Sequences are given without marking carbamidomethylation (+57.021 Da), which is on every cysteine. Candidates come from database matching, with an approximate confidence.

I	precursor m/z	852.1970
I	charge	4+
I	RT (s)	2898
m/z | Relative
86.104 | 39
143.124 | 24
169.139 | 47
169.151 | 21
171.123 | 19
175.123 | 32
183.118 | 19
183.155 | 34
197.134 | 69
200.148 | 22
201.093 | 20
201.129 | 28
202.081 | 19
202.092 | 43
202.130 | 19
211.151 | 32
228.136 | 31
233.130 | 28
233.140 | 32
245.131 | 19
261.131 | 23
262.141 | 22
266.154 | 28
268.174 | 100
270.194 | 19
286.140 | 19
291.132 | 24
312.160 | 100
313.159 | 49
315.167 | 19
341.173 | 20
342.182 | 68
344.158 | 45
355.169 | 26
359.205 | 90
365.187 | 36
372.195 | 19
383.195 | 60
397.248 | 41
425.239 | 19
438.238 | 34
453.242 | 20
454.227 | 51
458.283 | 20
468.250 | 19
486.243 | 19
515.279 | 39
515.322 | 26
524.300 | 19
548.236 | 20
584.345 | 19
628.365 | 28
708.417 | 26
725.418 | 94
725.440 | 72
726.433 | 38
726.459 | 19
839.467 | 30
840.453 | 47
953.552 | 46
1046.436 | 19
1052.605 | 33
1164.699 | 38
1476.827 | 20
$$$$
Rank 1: GIVSNIVPVADMPYTADGEPVDIVLN[Deamidated]PLGVPSR
Certainty: 0.60
Peaks accounted for:
  359.205 y3
  725.440 y7
  840.453 y8
  953.552 y9
  1052.605 y10
  1476.827 y14
  584.345 b6
  342.182 y3-NH3
  708.417 y7-NH3
  453.242 b5-H2O
  454.227 b5-NH3
  286.140 int VAD
  315.167 int SNI
  383.195 int PVAD
  425.239 int PVDI
  548.236 int PYTAD

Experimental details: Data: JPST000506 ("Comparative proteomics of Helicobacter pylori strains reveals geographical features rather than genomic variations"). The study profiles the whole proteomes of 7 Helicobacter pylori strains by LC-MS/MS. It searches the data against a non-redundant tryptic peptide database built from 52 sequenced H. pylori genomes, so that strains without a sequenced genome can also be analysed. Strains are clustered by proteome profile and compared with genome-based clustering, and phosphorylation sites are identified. Conditions of this sample: organism: Helicobacter pylori. The peptides come from proteins digested with trypsin.